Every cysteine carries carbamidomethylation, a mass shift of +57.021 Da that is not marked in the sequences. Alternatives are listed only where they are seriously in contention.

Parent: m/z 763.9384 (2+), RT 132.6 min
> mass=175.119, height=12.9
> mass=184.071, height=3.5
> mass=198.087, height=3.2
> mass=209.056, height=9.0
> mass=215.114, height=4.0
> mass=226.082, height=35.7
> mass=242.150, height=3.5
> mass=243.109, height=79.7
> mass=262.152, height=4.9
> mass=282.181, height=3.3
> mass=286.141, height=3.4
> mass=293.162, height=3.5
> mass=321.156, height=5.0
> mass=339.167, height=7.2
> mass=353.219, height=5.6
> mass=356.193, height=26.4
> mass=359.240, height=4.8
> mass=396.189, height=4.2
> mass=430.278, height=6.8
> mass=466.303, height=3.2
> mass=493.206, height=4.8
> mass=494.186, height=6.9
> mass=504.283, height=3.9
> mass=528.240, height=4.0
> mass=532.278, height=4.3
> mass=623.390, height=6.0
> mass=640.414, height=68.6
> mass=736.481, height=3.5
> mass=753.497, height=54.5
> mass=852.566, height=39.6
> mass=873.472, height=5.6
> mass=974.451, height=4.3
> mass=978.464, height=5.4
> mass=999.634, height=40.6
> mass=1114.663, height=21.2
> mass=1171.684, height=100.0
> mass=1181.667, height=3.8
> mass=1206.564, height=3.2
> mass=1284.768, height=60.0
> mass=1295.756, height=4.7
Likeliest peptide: NQLGDFVLPIAAIR
Estimated probability: 99%
Modifications: none | Calculated mass: 1525.8617 Da | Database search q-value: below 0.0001 | From protein: AMP nucleosidase (amn, Q6MNL5) | Protein's organism: Bdellovibrio bacteriovorus | Neutral mass: 1525.862 Da | Residues whose order the peaks leave open: N1-Q2, P9-I10, A12-I13
Ions assigned:
> mass=175.119, height=12.9 (y1)
> mass=184.071, height=3.5 (none)
> mass=198.087, height=3.2 (none)
> mass=209.056, height=9.0 (none)
> mass=215.114, height=4.0 (a2)
> mass=226.082, height=35.7 (b2-NH3)
> mass=242.150, height=3.5 (internal QL)
> mass=243.109, height=79.7 (b2)
> mass=262.152, height=4.9 (none)
> mass=282.181, height=3.3 (internal PIA)
> mass=286.141, height=3.4 (internal LGD)
> mass=293.162, height=3.5 (none)
> mass=321.156, height=5.0 (none)
> mass=339.167, height=7.2 (b3-NH3)
> mass=353.219, height=5.6 (internal PIAA)
> mass=356.193, height=26.4 (b3)
> mass=359.240, height=4.8 (y3)
> mass=396.189, height=4.2 (b4-NH3)
> mass=430.278, height=6.8 (y4)
> mass=466.303, height=3.2 (internal PIAAI)
> mass=493.206, height=4.8 (none)
> mass=494.186, height=6.9 (none)
> mass=504.283, height=3.9 (none)
> mass=528.240, height=4.0 (b5)
> mass=532.278, height=4.3 (none)
> mass=623.390, height=6.0 (y6-NH3)
> mass=640.414, height=68.6 (y6)
> mass=736.481, height=3.5 (none)
> mass=753.497, height=54.5 (y7)
> mass=852.566, height=39.6 (y8)
> mass=873.472, height=5.6 (none)
> mass=974.451, height=4.3 (none)
> mass=978.464, height=5.4 (none)
> mass=999.634, height=40.6 (y9)
> mass=1114.663, height=21.2 (y10)
> mass=1171.684, height=100.0 (y11)
> mass=1181.667, height=3.8 (none)
> mass=1206.564, height=3.2 (none)
> mass=1284.768, height=60.0 (y12)
> mass=1295.756, height=4.7 (none)

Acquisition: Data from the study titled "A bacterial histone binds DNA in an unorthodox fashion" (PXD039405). Sample details: organism: Bdellovibrio bacteriovorus; material: cells; extract: whole cell extract; method: Q Exactive, HCD, 120 min gradient. Cleavage enzyme: trypsin. These are HCD spectra.